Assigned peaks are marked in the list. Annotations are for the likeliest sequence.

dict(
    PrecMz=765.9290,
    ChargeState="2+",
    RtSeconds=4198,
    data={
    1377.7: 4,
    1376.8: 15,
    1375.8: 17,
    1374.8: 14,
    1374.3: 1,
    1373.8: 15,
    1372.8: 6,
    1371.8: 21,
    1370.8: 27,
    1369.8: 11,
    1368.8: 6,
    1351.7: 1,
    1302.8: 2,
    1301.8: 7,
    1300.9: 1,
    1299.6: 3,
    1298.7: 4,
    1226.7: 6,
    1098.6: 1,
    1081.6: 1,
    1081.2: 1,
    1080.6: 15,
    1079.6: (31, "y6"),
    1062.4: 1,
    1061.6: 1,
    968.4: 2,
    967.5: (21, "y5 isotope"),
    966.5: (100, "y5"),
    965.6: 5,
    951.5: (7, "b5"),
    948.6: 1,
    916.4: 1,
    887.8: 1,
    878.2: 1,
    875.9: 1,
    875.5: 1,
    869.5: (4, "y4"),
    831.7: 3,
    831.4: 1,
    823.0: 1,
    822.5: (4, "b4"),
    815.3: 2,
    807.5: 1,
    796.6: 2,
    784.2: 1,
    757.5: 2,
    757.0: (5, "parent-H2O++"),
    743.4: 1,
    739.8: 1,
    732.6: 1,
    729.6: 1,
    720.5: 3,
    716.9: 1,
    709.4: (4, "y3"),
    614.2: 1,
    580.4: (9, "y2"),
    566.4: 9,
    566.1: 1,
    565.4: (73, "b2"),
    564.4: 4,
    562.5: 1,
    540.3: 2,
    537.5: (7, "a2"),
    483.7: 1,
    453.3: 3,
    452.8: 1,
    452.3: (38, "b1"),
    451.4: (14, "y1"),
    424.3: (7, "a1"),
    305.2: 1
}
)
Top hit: (tmtpro)-FLPC(cam)EEK(tmtpro) (0.99)
PTMs: a TMTpro tag on the N-terminus, carbamidomethylation on C4 and a TMTpro tag on K7
Formula: C57[13C]14H113N11[15N]4O19S
Theoretical neutral mass: 1529.8409 Da
Explained intensity: 57%
Bond coverage: 6 of 6
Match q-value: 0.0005
Species: Macaca mulatta
Neutral mass: 1529.843 Da
Residues whose order the peaks leave open: none

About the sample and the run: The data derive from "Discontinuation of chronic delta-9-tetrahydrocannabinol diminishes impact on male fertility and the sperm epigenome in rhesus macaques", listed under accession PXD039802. Derived from Macaca mulatta. Seminal fluid proteins digested on S-Trap micro with trypsin, labelled with TMTpro 18-plex in two plexes with pooled references; 2D reversed-phase fractionation (20 fractions), 140-min LC, Orbitrap Fusion SPS-MS3. Conditions of this sample: run type: fraction series; material: seminal fluid; mixed conditions: pre-THC, moderate THC, heavy THC and post-discontinuation samples plus pooled reference. Proteins were proteolysed with trypsin. Acquired on Orbitrap Fusion. Fragment tolerance: 0.5 m/z.